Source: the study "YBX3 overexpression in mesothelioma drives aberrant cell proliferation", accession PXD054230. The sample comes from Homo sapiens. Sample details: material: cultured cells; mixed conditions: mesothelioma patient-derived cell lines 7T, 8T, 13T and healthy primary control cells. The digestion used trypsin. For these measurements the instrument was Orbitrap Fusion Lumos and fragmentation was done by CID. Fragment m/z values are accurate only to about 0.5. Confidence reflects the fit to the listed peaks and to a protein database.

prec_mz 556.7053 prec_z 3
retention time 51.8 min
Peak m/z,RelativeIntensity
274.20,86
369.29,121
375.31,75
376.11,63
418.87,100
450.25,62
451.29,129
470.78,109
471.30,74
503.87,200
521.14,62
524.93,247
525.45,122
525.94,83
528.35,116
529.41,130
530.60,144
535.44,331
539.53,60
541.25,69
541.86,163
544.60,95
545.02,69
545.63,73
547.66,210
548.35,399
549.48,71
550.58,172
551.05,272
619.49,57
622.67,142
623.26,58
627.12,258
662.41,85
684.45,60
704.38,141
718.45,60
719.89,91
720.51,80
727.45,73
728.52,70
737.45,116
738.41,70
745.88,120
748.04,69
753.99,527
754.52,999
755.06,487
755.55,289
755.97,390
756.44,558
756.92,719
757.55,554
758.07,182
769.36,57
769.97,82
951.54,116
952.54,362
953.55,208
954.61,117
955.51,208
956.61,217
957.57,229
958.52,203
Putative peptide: (+304.21)-K(+304.21)VGINPK(+304.21)
Match probability: 0.90
Could also be: none
Formula: C58[13C]21H137N13[15N]6O18
Precursor mass error: +1.5 ppm
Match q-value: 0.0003
Organism: Homo sapiens
Fragment matches: 451.29 (y1); 548.35 (y2); 662.41 (y3); 737.45 (b1); 369.29 (b1++); 418.87 (b2++); 503.87 (b4++); 551.05 (p-H2O+++); 549.48 (y2 isotope); 738.41 (b1 isotope)